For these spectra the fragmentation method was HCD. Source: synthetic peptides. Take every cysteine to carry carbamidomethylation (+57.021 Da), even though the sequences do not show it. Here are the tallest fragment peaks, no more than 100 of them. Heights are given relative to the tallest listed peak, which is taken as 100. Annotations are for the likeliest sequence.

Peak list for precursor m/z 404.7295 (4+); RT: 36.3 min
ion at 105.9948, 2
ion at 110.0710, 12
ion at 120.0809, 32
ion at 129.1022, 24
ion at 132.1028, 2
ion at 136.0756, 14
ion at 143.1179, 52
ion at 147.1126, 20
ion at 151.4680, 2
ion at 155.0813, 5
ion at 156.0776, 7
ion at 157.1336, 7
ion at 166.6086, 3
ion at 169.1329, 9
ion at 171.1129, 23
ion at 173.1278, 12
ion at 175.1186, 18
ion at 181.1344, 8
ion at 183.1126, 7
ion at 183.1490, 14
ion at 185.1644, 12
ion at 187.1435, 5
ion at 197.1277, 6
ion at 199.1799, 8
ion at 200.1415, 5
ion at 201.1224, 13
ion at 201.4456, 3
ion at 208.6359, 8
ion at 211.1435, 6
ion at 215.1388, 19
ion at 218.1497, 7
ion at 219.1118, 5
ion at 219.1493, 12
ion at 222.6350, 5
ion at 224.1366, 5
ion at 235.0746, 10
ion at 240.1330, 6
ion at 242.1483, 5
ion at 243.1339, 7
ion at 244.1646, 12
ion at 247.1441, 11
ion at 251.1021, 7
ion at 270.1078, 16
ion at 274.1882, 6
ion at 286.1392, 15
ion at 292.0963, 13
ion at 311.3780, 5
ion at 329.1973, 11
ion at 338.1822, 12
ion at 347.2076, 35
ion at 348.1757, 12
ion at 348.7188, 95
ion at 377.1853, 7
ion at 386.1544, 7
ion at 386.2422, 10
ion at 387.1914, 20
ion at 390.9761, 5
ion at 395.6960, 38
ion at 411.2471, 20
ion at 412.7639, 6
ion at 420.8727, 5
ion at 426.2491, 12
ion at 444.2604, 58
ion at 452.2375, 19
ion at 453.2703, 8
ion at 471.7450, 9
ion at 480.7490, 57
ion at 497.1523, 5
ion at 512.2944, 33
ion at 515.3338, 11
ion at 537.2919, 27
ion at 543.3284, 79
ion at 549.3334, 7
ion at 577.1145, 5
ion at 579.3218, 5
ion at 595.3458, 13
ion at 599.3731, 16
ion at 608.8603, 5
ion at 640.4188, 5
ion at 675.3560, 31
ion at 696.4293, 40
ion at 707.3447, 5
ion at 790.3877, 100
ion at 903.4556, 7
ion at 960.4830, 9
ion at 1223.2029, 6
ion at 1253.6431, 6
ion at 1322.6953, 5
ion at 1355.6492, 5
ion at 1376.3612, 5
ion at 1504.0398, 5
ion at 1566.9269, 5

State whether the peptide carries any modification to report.
Modifications to report: none.

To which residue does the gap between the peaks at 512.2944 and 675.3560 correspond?
Measured gap 163.0616 versus residue mass 163.0633: a match to tyrosine (Y).

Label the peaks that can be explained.
mz,ion
175.12,y1 +R
274.19,y2 +V
411.25,y3 +H
512.29,y4 +T
675.36,y5 +Y
338.18,y5(2+)
790.39,y6 +D
395.70,y6(2+)
452.24,y7(2+) +I
960.48,y8 +G
480.75,y8(2+)
537.29,y9(2+) +L
200.14,b2 +KA
347.21,b3 +F
444.26,b4 +P
222.64,b4(2+)
543.33,b5 +V
471.75,y8-18(2+)
183.11,b2-17
329.20,b3-18
426.25,b4-18
515.33,a5
143.12,internal LG-28
169.13,internal PV-28
171.11,internal LG
197.13,internal PV
219.11,internal AF
286.14,internal GID
595.35,internal PVLGID
110.07,imm. H
120.08,imm. F
136.08,imm. Y

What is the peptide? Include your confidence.
KAFPVLGIDYTHVR (0.99)

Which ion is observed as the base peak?
The peak at m/z 790.3877 is the ion y6, which here means the last 6 residues (DYTHVR), charge 1+.

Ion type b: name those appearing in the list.
b2, b3, b4 and b5.

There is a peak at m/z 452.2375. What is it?
m/z 452.2375 is identified as y7(2+), representing the last 7 residues (IDYTHVR), charge 2+.